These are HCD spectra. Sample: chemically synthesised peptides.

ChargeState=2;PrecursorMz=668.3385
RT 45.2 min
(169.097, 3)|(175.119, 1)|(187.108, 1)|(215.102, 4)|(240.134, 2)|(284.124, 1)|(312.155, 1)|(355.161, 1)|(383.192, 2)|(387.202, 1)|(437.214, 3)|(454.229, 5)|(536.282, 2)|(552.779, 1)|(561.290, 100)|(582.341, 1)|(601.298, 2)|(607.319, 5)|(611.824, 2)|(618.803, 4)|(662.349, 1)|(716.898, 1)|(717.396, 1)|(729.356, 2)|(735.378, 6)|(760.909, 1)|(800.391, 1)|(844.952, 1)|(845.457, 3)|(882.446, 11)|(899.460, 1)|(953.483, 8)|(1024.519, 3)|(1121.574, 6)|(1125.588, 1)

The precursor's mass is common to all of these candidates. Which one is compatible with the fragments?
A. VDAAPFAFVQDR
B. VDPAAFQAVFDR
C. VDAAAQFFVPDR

Select B (VDPAAFQAVFDR). In terms of matched b and y ions, the counts are 9 for A, 19 for B and 6 for C.

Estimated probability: 99%
Matched peaks:
169.10 → PA internal
175.12 → y1
187.11 → a2
215.10 → b2
240.13 → PAA internal
284.12 → DPA internal
312.16 → b3
355.16 → DPAA internal
383.19 → b4
387.20 → PAAF internal
437.21 → y3
454.23 → b5
536.28 → y4
552.78 → y10-NH3²⁺
561.29 → y10²⁺
601.30 → b6
607.32 → y5
618.80 → y11²⁺
729.36 → b7
735.38 → y6
800.39 → b8
882.45 → y7
899.46 → b9
953.48 → y8
1024.52 → y9
1121.57 → y10